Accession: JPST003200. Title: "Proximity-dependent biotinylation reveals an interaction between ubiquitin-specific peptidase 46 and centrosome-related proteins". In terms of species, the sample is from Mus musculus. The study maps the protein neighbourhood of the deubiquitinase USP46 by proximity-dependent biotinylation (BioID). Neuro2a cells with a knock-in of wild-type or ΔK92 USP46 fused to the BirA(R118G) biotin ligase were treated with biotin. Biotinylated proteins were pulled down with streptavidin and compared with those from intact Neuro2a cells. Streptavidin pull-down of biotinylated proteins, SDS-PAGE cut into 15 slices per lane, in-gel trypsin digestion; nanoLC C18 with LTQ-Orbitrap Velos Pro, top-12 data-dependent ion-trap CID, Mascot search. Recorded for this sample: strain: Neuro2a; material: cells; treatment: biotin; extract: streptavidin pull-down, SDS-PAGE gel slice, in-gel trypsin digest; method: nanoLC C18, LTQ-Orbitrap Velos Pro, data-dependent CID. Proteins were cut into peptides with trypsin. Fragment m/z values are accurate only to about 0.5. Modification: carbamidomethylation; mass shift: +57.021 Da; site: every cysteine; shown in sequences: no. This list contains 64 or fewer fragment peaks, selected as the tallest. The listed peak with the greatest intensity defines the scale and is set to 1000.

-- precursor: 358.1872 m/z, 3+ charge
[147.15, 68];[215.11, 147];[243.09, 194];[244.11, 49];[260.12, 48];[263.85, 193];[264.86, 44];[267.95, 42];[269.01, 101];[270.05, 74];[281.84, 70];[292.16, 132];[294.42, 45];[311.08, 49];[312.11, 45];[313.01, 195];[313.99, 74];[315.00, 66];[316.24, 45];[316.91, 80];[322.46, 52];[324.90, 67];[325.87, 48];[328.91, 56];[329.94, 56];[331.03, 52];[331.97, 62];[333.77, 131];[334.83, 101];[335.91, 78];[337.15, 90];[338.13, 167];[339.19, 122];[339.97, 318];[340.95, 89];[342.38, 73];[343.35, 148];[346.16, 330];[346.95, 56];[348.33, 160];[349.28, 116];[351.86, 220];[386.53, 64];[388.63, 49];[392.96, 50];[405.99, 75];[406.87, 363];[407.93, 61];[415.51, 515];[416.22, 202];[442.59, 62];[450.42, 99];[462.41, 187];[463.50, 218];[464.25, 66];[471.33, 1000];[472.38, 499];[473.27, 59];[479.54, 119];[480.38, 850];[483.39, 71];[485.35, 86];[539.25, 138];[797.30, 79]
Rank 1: KNM(+15.99)FEFLK
Match confidence: 0.60
Runners-up: FWQTYSIK (0.15); something unlisted (0.25)
Another sequence also explains some of the peaks.
Neutral mass: 1071.540 Da
Fragment matches under the best match:
147.15: y1
215.11: a2
243.09: b2
269.01: y4^2+ or b4^2+
333.77: b5^2+
342.38: y5^2+
415.51: y6^2+